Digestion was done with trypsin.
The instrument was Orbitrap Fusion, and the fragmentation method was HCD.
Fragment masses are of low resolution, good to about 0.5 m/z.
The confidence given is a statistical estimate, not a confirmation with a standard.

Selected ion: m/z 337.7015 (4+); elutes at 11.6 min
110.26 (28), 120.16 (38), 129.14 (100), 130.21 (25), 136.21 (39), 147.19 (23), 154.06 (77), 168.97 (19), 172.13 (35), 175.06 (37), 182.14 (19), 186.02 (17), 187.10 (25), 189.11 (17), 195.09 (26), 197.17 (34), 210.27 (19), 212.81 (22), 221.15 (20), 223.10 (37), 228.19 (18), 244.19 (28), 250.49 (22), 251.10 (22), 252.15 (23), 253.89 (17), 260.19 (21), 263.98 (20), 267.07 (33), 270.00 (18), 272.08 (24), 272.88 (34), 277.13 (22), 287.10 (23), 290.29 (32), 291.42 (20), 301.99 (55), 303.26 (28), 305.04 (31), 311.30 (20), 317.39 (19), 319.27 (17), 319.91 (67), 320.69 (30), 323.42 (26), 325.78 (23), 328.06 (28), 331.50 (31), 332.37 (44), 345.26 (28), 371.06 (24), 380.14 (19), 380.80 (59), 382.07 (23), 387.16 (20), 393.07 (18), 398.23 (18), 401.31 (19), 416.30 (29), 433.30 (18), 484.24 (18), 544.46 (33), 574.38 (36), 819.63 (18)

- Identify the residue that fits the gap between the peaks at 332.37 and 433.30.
  The step is 100.93; threonine (T) has residue mass 101.05 and matches it.

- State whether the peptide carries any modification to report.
  No reportable modification.

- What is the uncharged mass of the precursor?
  In daltons, 1346.777, from (m/z − 1.00728) × 4.

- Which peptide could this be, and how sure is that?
  LSTKVTGVETGKK, highly likely, 95%

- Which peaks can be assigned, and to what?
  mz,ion
129.14,y1-H2O
147.19,y1
301.99,b3
331.50,y6++
332.37,y3
433.30,y4
574.38,y11++
819.63,y8

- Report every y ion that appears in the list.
  y1, y3, y4, y6, y8 and y11.

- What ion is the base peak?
  Peak at m/z 129.14, assigned y1-H2O: the last residue (K), charge 1+ after loss of water.